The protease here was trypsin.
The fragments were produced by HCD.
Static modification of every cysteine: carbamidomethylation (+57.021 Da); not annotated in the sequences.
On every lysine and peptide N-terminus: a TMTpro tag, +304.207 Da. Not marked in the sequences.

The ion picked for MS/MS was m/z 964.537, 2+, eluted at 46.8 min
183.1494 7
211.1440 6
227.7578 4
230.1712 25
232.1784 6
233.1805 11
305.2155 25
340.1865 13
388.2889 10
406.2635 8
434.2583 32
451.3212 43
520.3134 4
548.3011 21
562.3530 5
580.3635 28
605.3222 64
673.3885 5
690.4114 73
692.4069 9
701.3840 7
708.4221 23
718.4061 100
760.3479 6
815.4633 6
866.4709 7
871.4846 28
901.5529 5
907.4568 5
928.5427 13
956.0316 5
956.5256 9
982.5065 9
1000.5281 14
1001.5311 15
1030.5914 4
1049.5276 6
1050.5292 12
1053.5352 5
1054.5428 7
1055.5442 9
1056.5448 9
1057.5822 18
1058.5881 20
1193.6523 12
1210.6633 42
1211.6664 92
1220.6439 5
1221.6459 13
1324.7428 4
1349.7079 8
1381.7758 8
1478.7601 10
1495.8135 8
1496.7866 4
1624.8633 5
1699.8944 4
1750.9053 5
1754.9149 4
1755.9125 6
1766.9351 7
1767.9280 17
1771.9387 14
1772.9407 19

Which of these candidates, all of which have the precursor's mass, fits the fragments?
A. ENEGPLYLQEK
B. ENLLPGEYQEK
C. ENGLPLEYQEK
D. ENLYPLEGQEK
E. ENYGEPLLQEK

C, that is, ENGLPLEYQEK.

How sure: near certain
Interpreted peaks:
451.3212  y1
580.3635  y2
708.4221  y3
871.4846  y4
1000.5281  y5
1210.6633  y7
434.2583  b1
548.3011  b2
605.3222  b3
718.4061  b4
815.4633  b5
928.5427  b6
1057.5822  b7
1220.6439  b8
562.3530  y2-H2O
690.4114  y3-H2O
701.3840  b4-NH3
406.2635  a1
956.0316  parent-NH3 2+
183.1494  internal-LP-CO
211.1440  internal-LP
340.1865  internal-PLE
760.3479  internal-PLEYQE
305.2155  tag ion
956.5256  parent-NH3 2+ isotope
1001.5311  y5 isotope
1058.5881  b7 isotope